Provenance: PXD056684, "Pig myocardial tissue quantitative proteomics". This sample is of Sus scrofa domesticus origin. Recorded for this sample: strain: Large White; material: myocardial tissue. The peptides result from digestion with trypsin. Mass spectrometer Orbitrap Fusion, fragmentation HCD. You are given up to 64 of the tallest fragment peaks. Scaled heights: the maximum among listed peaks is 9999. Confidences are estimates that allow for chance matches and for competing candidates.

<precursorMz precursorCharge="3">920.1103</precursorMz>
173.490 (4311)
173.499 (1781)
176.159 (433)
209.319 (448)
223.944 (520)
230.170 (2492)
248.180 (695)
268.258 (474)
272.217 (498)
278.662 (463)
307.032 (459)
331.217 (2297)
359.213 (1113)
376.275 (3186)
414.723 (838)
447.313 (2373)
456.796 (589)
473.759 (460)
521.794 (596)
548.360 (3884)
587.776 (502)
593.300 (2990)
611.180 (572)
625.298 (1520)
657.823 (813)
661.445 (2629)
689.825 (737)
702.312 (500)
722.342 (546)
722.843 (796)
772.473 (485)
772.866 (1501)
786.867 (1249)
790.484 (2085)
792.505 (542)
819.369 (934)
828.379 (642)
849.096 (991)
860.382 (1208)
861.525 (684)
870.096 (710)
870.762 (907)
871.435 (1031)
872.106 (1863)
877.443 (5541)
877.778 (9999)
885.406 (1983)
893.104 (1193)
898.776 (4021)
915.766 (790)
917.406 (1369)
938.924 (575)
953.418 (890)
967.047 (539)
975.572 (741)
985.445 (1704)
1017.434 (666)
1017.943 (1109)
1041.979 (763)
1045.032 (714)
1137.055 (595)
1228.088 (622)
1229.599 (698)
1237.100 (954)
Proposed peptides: {"[+229.1629]-EM[+15.9949]TERLEDEEEM[+15.9949]NAELTAK[+229.1629]": 0.99}
Monoisotopic mass: 2757.3090 Da
Precursor error: +0.0 ppm
Share of listed intensity explained: 31%
Observed mass: 2757.309 Da
Explained peaks:
173.490 (4311) <unknown>
173.499 (1781) <unknown>
176.159 (433) <unknown>
209.319 (448) <unknown>
223.944 (520) <unknown>
230.170 (2492) <intact tag>
248.180 (695) <unknown>
268.258 (474) <unknown>
272.217 (498) <unknown>
278.662 (463) <unknown>
307.032 (459) <unknown>
331.217 (2297) <a1>
359.213 (1113) <b1>
376.275 (3186) <y1>
414.723 (838) <unknown>
447.313 (2373) <y2>
456.796 (589) <unknown>
473.759 (460) <unknown>
521.794 (596) <unknown>
548.360 (3884) <y3>
587.776 (502) <unknown>
593.300 (2990) <unknown>
611.180 (572) <unknown>
625.298 (1520) <b8++>
657.823 (813) <unknown>
661.445 (2629) <y4>
689.825 (737) <b9++>
702.312 (500) <unknown>
722.342 (546) <unknown>
722.843 (796) <unknown>
772.473 (485) <y5-H2O>
772.866 (1501) <unknown>
786.867 (1249) <unknown>
790.484 (2085) <y5>
792.505 (542) <unknown>
819.369 (934) <unknown>
828.379 (642) <unknown>
849.096 (991) <unknown>
860.382 (1208) <unknown>
861.525 (684) <y6>
870.096 (710) <unknown>
870.762 (907) <unknown>
871.435 (1031) <unknown>
872.106 (1863) <unknown>
877.443 (5541) <unknown>
877.778 (9999) <unknown>
885.406 (1983) <unknown>
893.104 (1193) <unknown>
898.776 (4021) <precursor-CH4SO+++>
915.766 (790) <unknown>
917.406 (1369) <unknown>
938.924 (575) <unknown>
953.418 (890) <unknown>
967.047 (539) <unknown>
975.572 (741) <y7>
985.445 (1704) <unknown>
1017.434 (666) <unknown>
1017.943 (1109) <unknown>
1041.979 (763) <unknown>
1045.032 (714) <unknown>
1137.055 (595) <unknown>
1228.088 (622) <unknown>
1229.599 (698) <unknown>
1237.100 (954) <unknown>